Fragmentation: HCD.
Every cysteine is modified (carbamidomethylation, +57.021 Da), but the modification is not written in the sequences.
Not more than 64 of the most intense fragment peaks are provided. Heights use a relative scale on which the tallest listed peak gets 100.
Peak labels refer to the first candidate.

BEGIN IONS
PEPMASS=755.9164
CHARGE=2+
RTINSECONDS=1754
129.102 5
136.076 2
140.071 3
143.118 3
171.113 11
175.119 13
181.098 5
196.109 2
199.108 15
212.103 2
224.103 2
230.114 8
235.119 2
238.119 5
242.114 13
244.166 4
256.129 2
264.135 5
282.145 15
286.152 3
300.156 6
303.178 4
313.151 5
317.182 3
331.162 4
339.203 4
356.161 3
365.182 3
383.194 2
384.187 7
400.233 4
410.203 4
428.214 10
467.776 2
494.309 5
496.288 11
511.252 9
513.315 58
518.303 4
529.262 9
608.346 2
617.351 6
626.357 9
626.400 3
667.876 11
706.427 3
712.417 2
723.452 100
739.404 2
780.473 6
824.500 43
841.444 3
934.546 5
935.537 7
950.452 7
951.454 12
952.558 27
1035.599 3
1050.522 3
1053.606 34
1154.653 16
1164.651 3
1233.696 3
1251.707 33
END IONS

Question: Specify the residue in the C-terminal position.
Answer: Arginine (R)

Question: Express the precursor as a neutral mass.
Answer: Neutral mass: 1509.818 Da; formula: (m/z − 1.00728) × 2.

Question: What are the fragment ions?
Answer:
- y1, 175.119
- y2, 303.178
- y4, 513.315
- y5, 626.400
- y6, 723.452
- y7, 824.500
- y8, 952.558
- y9, 1053.606
- y10, 1154.653
- y11, 1251.707
- y11²⁺, 626.357
- y2-NH3, 286.152
- y4-NH3, 496.288
- y6-NH3, 706.427
- y8-H2O, 934.546
- y8-NH3, 935.537
- y8-H2O²⁺, 467.776
- y9-H2O, 1035.599
- y9-H2O²⁺, 518.303
- y11-H2O, 1233.696
- y11-H2O²⁺, 617.351
- y12-H2O²⁺, 667.876
- b3-H2O, 242.114
- internal TP-CO, 171.113
- internal TP-H2O, 181.098
- internal TP, 199.108
- internal TQ-H2O, 212.103
- internal TQ, 230.114
- internal TPT-H2O, 282.145
- internal TPT, 300.156
- internal TTQ-H2O, 313.151
- internal TTQ, 331.162
- internal PLQ, 339.203
- internal PTTQ, 428.214
- internal PTTQT, 529.262

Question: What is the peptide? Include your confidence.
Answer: ASTPTTQTPIPLQR
Estimated confidence: secure

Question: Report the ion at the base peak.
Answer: The ion observed at m/z 723.452 is y6. It represents the last 6 residues (PIPLQR), charge 1+.